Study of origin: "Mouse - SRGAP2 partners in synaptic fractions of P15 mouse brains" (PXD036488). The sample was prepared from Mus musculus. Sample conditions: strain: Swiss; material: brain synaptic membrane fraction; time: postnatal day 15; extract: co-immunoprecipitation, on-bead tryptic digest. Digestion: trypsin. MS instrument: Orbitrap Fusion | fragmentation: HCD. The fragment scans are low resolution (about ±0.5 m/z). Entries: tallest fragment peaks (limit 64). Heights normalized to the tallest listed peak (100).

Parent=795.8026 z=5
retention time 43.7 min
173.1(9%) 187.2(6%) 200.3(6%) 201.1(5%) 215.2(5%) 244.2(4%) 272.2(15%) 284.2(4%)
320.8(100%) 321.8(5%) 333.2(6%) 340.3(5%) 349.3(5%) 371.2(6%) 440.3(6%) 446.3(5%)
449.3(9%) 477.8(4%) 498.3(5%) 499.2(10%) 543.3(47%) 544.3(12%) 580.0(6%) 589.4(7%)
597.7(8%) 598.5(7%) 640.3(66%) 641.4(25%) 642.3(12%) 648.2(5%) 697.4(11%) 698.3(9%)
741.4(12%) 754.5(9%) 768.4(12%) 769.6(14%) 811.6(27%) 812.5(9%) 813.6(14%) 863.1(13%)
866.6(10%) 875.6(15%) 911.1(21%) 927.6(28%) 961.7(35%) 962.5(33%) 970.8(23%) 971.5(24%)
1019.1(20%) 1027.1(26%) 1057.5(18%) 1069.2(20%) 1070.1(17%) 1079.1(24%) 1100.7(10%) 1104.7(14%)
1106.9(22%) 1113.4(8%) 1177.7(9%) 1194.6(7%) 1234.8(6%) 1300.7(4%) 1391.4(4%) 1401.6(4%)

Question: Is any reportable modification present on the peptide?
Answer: The answer is no.

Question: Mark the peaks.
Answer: 320.8 y6²⁺; 640.3 y6; 543.3 y5; 961.7 y19²⁺; 927.6 b18²⁺; 811.6 y16²⁺; 641.4 y6+i; 1079.1 b32³⁺; 970.8 b19²⁺ or y10; 911.1 y18²⁺; 1069.2 b21-H2O²⁺; 1057.5 y11; 875.6 y17²⁺; 272.2 y5²⁺; 813.6 b16²⁺; 1104.7 b22-H2O²⁺; 863.1 b17²⁺; 544.3 y5+i; 768.4 b7; 741.4 y7; 697.4 b6; 499.2 b4; 1177.7 b23²⁺ or y12-NH3; 754.5 y15²⁺; 449.3 b8²⁺; 1113.4 b22²⁺; 1194.6 y12; 371.2 b3; 187.2 a2; 1234.8 b24²⁺; 333.2 y3; 349.3 b6²⁺; 446.3 y4; 215.2 b2; 1300.7 b13; 1401.6 b14; 1391.4 b27²⁺; 477.8 b9²⁺

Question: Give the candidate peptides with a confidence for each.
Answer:
1) LTRQPTAEGSGSDTHSVESLTAQNLSLHSGTATPPLTGR [99%]

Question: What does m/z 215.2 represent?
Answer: Ion b2 is the peak at m/z 215.2: the first 2 residues (LT), charge 1+.